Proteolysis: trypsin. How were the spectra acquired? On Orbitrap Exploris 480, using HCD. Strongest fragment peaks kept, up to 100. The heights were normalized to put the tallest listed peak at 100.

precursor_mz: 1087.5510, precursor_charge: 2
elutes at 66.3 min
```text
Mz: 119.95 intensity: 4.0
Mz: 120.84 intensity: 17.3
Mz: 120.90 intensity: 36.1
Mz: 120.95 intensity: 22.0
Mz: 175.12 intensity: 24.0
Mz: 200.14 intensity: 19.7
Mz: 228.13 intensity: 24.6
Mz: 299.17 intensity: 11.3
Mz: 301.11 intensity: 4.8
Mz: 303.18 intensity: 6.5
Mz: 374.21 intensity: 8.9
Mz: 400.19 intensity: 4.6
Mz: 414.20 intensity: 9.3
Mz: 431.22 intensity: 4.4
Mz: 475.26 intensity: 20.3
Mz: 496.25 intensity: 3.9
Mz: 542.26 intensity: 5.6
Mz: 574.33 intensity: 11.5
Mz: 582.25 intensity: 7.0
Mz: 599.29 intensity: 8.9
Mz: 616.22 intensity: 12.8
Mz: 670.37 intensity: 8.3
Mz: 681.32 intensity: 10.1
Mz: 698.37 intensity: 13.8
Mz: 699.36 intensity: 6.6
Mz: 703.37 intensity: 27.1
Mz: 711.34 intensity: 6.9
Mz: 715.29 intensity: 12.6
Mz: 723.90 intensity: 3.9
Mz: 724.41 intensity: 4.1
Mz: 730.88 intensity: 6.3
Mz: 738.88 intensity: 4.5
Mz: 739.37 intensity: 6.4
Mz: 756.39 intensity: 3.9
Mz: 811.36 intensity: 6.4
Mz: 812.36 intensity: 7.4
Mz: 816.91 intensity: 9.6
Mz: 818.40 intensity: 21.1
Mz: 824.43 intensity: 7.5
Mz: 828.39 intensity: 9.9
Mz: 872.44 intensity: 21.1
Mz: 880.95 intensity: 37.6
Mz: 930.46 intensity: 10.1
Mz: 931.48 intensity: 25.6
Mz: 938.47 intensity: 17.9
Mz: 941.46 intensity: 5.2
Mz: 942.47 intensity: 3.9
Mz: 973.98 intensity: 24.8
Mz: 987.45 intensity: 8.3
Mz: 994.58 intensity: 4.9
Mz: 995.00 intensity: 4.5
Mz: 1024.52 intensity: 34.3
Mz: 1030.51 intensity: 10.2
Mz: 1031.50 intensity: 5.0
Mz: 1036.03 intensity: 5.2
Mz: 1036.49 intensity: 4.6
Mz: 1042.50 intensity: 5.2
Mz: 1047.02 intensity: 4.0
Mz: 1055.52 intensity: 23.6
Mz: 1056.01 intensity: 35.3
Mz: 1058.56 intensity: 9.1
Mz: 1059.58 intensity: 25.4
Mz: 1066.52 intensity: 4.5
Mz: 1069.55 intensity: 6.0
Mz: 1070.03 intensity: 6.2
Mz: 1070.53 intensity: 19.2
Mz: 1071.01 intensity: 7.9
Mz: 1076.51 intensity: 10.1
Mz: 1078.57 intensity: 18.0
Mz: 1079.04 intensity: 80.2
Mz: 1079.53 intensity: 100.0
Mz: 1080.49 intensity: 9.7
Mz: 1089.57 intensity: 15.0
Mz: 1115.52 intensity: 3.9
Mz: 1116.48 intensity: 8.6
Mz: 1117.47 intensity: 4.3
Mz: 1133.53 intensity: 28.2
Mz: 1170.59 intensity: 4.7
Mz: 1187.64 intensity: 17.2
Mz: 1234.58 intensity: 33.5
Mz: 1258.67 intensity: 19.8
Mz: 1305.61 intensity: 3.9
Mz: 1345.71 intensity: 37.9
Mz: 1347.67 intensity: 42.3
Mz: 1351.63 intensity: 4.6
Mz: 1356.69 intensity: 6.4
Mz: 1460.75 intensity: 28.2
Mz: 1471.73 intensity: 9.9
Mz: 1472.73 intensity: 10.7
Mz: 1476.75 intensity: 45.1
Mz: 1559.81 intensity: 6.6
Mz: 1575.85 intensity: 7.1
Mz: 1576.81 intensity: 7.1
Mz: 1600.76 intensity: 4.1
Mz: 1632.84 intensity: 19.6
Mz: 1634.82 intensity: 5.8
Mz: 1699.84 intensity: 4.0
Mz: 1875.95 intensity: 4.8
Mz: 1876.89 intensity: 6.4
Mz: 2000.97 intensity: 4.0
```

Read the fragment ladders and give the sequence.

With a charge of 2+, the precursor at m/z 1087.5510 amounts to 2173.087 Da as a neutral molecule.

y ions in order from the C-terminus, measured from water plus a proton (19.018):
y1 175.12: +156.10 = R
y2 303.18: +128.06 = Q
y3 374.21: +71.03 = A
y4 475.26: +101.05 = T
y5 574.33: +99.07 = V
y6 703.37: +129.04 = E
y7 818.40: +115.03 = D
y8 931.48: +113.08 = L/I
y9 1059.58: +128.10 = K
y10 1187.64: +128.06 = Q
y11 1258.67: +71.03 = A
y12 1345.71: +87.04 = S
y13 1476.75: +131.04 = M
y? 1632.84: +156.09 = a gap (could be R, or G + V, in either order)
Step from the last y ion to MH+: 541.25 = an open gap

b series, N-terminal residue first, counted from a proton (1.007):
b2 228.13: +227.12 = a gap (could be A + R, or L/I + N, or Q + V, in either order)
b3 299.17: +71.04 = A
b4 414.20: +115.03 = D
b5 542.26: +128.06 = Q
b? 987.45: +445.19 = an open gap
b? 1115.52: +128.07 = Q
b? 1356.69: +241.17 = a gap (could be K + L/I, in either order)
b? 1471.73: +115.04 = D
b? 1600.76: +129.03 = E
b? 1699.84: +99.08 = V

So far the sequence reads [gap 227.12]ADQ[gap 156.09]MSAQKLDEVTAQR, with masses in place of the unread parts. Leu and Ile weigh the same, so both are written L.

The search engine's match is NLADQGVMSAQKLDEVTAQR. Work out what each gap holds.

NL accounts for the 227.12 gap (calc. 227.127).
GV accounts for the 156.09 gap (calc. 156.090).
Calculated mass 2173.080 Da; observed 2173.087 Da.

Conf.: very strong, 99%
Interpreted peaks: y1+ at 175.12 | a2+ at 200.14 | b2+ at 228.13 | b3+ at 299.17 | int. DQG at 301.11 | y2+ at 303.18 | y3+ at 374.21 | int. DQGV at 400.19 | b4+ at 414.20 | y4+ at 475.26 | b5+ at 542.26 | y5+ at 574.33 | b6-NH3+ at 582.25 | b7-NH3+ at 681.32 | y6+ at 703.37 | y13++ at 738.88 | b8-NH3+ at 812.36 | y15++ at 816.91 | y7+ at 818.40 | y16-NH3++ at 872.44 | y16++ at 880.95 | y8+ at 931.48 | y17++ at 938.47 | y18++ at 973.98 | b10+ at 987.45 | y9+ at 1059.58 | prec-NH3++ at 1079.04 | b11+ at 1115.52 | y10+ at 1187.64 | y11+ at 1258.67 | y12+ at 1345.71 | b13+ at 1356.69 | b14+ at 1471.73 | b14+ M+1 at 1472.73 | y13+ at 1476.75 | b15+ at 1600.76 | y15+ at 1632.84 | b16+ at 1699.84
Apparently also in the isolation window: DAEGNEVILTGHDINTSAYR (2+), giving y4+ at 496.25 | b6+ at 616.22 | y6+ at 711.34 | b7+ at 715.29 | y7+ at 824.43 | b9+ at 941.46 | y9+ at 1076.51 | y10+ at 1133.53 | y11+ at 1234.58 | y12+ at 1347.67 | y13+ at 1460.75